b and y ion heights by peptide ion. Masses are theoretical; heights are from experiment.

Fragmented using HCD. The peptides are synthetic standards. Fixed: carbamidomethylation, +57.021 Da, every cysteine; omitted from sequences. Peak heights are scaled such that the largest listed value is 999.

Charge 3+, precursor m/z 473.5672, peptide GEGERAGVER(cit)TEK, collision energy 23
147.11 10 y1
187.07 180 b2
377.20 30 y3
523.78 20 y9(2+)
534.29 20 y4
588.30 30 y10(2+)
616.82 999 y11(2+)
657.30 20 b7
663.33 40 y5
681.34 10 y12(2+)

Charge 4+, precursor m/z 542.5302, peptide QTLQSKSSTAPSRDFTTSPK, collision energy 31
147.11 40 y1
230.11 40 b2
244.17 280 y2
331.20 50 y3
343.20 60 b3
379.20 150 y10(3+)
432.25 20 y4
458.24 20 b13(3+)
476.25 30 y8(2+)
519.76 50 y9(2+)
533.29 30 y5
537.28 80 y15(3+)
566.29 170 y16(3+)
568.29 999 y10(2+)
603.81 270 y11(2+)
608.97 100 y17(3+)
646.67 250 y18(3+)
654.33 290 y12(2+)
674.34 20 b19(3+)
680.36 180 y6
697.85 250 y13(2+)
741.37 639 y14(2+)
795.39 20 y7
805.41 70 y15(2+)
848.93 140 y16(2+)
912.96 20 y17(2+)
1135.57 10 y10

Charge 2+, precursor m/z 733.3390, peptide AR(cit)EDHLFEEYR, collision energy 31
175.12 220 y1
229.13 120 b2
338.18 729 y2
358.17 30 b3
467.22 230 y3
473.20 20 b4
497.24 380 y7(2+)
554.76 220 y8(2+)
596.27 280 y4
619.28 739 y9(2+)
697.82 50 y10(2+)
723.34 70 b6
743.34 999 y5
856.42 699 y6
870.41 30 b7
993.48 450 y7
999.45 20 b8
1108.51 340 y8
1128.50 40 b9
1237.55 619 y9

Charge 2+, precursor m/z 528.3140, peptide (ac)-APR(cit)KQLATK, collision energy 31
147.11 60 y1
248.16 50 y2
319.20 30 y3
423.26 10 y7(2+)
432.28 10 y4
471.79 999 y8(2+)
560.34 40 y5
688.44 200 y6
845.52 30 y7
942.57 30 y8

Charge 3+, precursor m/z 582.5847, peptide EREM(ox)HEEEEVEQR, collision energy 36
175.12 370 y1
266.15 20 y4(2+)
286.15 270 b2
303.18 999 y2
350.15 509 b5(2+)
414.67 539 b6(2+)
432.22 619 y3
479.19 420 b7(2+)
531.29 759 y4
543.71 310 b8(2+)
562.23 410 b4
592.76 100 y9(2+)
608.23 300 b9(2+)
657.77 50 b10(2+)
660.33 779 y5
699.29 410 b5
722.29 10 b11(2+)
789.37 879 y6
828.33 50 b6
918.42 949 y7
957.37 20 b7
1047.46 370 y8
1215.46 20 b9

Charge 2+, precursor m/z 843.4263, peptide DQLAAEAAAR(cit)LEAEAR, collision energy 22
175.12 190 y1
244.09 759 b2
246.16 460 y2
357.18 809 b3
375.20 460 y3
428.21 829 b4
446.24 779 y4
499.25 629 b5
575.28 759 y5
628.29 649 b6
629.82 10 y12(2+)
665.34 50 y13(2+)
688.36 919 y6
699.33 719 b7
721.88 220 y14(2+)
770.37 939 b8
785.91 20 y15(2+)
841.41 809 b9
845.45 759 y7
916.48 999 y8
987.52 999 y9
998.49 180 b10
1058.56 829 y10
1111.57 290 b11
1187.60 659 y11
1240.62 250 b12
1258.64 699 y12
1311.65 140 b13
1329.68 430 y13
1440.70 90 b14
1442.76 90 y14
1511.73 60 b15

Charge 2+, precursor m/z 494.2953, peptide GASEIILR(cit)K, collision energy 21
129.07 360 b2
147.11 350 y1
216.10 230 b3
304.20 230 y2
322.23 30 y5(2+)
345.14 310 b4
386.75 20 y6(2+)
417.28 509 y3
430.27 809 y7(2+)
458.22 440 b5
465.78 40 y8(2+)
530.37 999 y4
571.31 290 b6
643.45 849 y5
684.39 200 b7
772.49 270 y6
841.48 80 b8
859.52 440 y7

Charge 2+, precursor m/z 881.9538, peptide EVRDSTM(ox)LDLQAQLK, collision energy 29
147.11 440 y1
260.20 679 y2
388.26 170 y3
459.29 619 y4
500.25 150 b4
532.24 150 b9(2+)
652.81 160 b11(2+)
688.33 649 b6
700.44 999 y6
752.36 190 b13(2+)
808.90 170 b14(2+)
815.46 180 y7
817.43 799 y14(2+)
1063.47 999 b9
1176.56 519 b10
1304.62 230 b11
1375.65 539 b12
1503.71 529 b13

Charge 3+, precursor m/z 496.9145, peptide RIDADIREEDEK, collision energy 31
147.11 130 y1
270.19 20 b2
276.16 330 y2
385.22 100 b3
391.18 10 y3
420.74 20 b7(2+)
456.26 20 b4
459.73 729 y7(2+)
485.26 20 b8(2+)
549.78 60 b9(2+)
552.76 20 y9(2+)
571.28 849 b5
607.29 999 b10(2+)
649.27 10 y5
671.82 150 b11(2+)
684.37 10 b6

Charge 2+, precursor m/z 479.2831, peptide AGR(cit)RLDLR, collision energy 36
129.07 20 b2
175.12 170 y1
286.15 10 b3
288.20 999 y2
336.71 10 y5(2+)
403.23 30 y3
442.25 20 b4
516.31 40 y4
670.36 280 b6

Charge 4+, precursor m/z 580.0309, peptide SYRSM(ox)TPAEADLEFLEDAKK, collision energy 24
147.11 20 y1
251.10 20 b2
321.14 70 b5(2+)
346.24 20 y3
352.20 10 y6(2+)
371.66 190 b6(2+)
407.20 20 b3
420.19 20 b7(2+)
425.74 60 y7(2+)
455.71 30 b8(2+)
461.27 30 y4
490.26 10 y8(2+)
494.24 20 b4
520.23 30 b9(2+)
525.93 549 y14(3+)
546.80 30 y9(2+)
559.62 40 y15(3+)
590.31 90 y5
613.26 40 b11(2+)
639.83 130 y11(2+)
641.27 80 b5
689.67 90 y18(3+)
703.40 70 y6
704.35 200 y12(2+)
734.32 30 b13(2+)
739.87 260 y13(2+)
742.32 230 b6
744.03 20 y19(3+)
788.40 999 y14(2+)
838.92 70 y15(2+)
850.47 70 y7
910.41 20 b8
979.51 40 y8

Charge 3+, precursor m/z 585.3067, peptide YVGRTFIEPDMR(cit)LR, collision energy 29
175.12 70 y1
263.14 90 b2
288.20 70 y2
362.69 20 b6(2+)
394.71 709 y6(2+)
419.23 40 b7(2+)
445.29 50 y3
476.26 10 b4
483.76 70 b8(2+)
576.33 230 y4
691.36 150 y5
724.38 310 b6
746.39 709 y12(2+)
788.41 999 y6
795.92 160 y13(2+)
837.46 390 b7
917.45 100 y7
966.50 669 b8

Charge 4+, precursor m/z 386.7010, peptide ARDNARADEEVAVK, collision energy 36
147.11 380 y1
228.15 40 b2
246.18 120 y2
317.22 240 y3
342.68 110 b6(2+)
343.17 110 b3
378.20 30 b7(2+)
416.29 80 y4
435.71 999 b8(2+)
457.22 50 b4
500.23 300 b9(2+)
528.25 80 b5
564.76 160 b10(2+)

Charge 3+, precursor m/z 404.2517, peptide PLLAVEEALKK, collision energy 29
147.11 200 y1
211.14 619 b2
230.17 190 y4(2+)
275.21 270 y2
324.23 579 b3
395.27 999 b4
444.26 160 y8(2+)
459.33 440 y4
494.33 200 b5
588.37 500 y5
623.38 160 b6
717.41 649 y6
816.48 280 y7
887.52 230 y8